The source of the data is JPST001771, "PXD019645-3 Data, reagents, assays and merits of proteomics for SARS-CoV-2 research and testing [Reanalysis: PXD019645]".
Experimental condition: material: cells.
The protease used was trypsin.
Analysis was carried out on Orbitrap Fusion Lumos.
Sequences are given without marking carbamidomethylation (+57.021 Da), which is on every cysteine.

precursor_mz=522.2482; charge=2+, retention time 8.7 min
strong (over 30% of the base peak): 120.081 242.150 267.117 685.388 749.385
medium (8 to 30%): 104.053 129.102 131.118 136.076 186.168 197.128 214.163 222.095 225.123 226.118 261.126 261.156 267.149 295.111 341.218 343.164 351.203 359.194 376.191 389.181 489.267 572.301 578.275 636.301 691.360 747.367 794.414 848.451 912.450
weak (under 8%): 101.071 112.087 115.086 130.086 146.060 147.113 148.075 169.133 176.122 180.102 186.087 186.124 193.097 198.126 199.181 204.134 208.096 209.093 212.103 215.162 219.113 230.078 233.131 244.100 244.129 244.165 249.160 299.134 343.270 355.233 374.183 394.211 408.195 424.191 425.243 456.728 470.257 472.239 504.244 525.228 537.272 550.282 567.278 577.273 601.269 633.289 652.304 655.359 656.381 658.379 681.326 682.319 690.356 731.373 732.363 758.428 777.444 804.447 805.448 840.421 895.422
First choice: MYLM[+15.9949]LDNK (confidence 99%)
Precursor mass error: -0.9 ppm | Explained intensity: 45% | Bond coverage: 6 of 7 | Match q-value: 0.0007 | Observed mass: 1042.482 Da
Peak assignments: 267.117 -> a2, 749.385 -> y6, 685.388 -> y6-64, 104.053 -> imm. M, 261.156 -> y2, 636.301 -> y5, 295.111 -> b2, 912.450 -> y7, 489.267 -> y4, 848.451 -> y7-64, 136.076 -> imm. Y, 129.102 -> y1-18, 572.301 -> y5-64, 147.113 -> y1, 408.195 -> b3, 424.191 -> int. YLM[+15.9949], 244.129 -> y2-17, 130.086 -> y1-17, 456.728 -> y7^2, 537.272 -> int. YLM[+15.9949]L, 731.373 -> y6-18, 732.363 -> y6-17, 472.239 -> y4-17, 895.422 -> y7-17